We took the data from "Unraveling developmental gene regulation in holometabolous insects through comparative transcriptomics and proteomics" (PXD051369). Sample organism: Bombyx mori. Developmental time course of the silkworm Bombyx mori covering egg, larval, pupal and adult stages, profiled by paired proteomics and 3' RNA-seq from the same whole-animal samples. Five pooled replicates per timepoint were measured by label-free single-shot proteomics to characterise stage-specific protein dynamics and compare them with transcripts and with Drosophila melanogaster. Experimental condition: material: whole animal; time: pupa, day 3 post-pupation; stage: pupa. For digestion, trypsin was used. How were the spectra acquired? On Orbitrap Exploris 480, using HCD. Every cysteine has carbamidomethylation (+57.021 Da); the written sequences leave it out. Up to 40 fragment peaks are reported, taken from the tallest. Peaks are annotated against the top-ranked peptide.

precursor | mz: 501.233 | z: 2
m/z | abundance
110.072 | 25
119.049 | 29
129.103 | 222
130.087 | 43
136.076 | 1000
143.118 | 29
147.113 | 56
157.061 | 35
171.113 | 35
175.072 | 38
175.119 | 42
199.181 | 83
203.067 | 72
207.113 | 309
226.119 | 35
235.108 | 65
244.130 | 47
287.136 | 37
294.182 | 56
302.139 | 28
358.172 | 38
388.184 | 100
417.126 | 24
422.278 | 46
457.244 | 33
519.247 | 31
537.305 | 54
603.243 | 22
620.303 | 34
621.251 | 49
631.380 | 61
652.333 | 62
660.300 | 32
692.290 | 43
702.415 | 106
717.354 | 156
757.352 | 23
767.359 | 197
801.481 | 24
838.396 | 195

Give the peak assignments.
- y1, 147.113
- y2, 294.182
- y3, 422.278
- y4, 537.305
- y5, 652.333
- y6, 767.359
- y7, 838.396
- b2, 235.108
- y1-18, 129.103
- y1-17, 130.087
- a2, 207.113
- int(DK), 244.130
- int(ADDD), 417.126
- Imm-Y, 136.076

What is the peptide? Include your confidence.
YADDDKFK
Match confidence: high

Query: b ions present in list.
b2.

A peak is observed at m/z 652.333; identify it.
m/z 652.333 is y5: the last 5 residues (DDKFK), charge 1+.

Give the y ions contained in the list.
y1, y2, y3, y4, y5, y6 and y7.

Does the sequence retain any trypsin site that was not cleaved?
The enzyme failed to cut after K6, giving a count of 1.